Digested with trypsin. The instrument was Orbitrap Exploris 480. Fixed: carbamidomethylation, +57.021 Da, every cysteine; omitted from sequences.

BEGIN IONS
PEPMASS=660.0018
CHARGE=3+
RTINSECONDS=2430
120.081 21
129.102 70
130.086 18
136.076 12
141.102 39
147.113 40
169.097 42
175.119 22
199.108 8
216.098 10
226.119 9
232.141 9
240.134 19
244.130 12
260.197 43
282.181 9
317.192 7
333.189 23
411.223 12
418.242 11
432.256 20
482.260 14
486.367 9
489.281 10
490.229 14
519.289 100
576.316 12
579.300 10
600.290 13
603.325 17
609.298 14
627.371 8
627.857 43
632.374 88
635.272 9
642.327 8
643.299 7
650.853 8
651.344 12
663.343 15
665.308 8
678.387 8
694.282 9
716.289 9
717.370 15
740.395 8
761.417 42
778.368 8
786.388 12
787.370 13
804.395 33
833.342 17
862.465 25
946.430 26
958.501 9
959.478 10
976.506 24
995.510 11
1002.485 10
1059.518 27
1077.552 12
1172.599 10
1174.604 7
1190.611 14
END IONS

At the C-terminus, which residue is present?
Residue: arginine (R).

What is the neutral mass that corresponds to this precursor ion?
Multiplying (m/z − 1.00728) by 3 gives a neutral mass of 1976.984 Da.

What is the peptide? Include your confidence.
KDM[Oxidation]VLNSPTNTEISVTGR [very strong, 99%]

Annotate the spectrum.
y1 = 175.119; y2 = 232.141; y3 = 333.189; y4 = 432.256; y5 = 519.289; y6 = 632.374; y7 = 761.417; y8 = 862.465; y9 = 976.506; y10 = 1077.552; y11 = 1174.604; b2 = 244.130; b4 = 490.229; b5 = 603.325; b7 = 804.395; b9 = 1002.485; b11²⁺ = 609.298; y9-H2O = 958.501; y9-NH3 = 959.478; y11-NH3²⁺ = 579.300; b2-H2O = 226.119; b7-CH4SO = 740.395; b7-H2O = 786.388; b7-NH3 = 787.370; b11-H2O²⁺ = 600.290; b12-NH3²⁺ = 665.308; int. PT = 199.108; int. TN = 216.098
Likely co-fragmented peptide: KDQQM[Oxidation]ADLILK, charge 2, m/z 659.86; its peaks: y1 = 147.113; y2 = 260.197; y4 = 486.367; b7 = 833.342; b8 = 946.430; b9 = 1059.518; b10 = 1172.599; y10 = 1190.611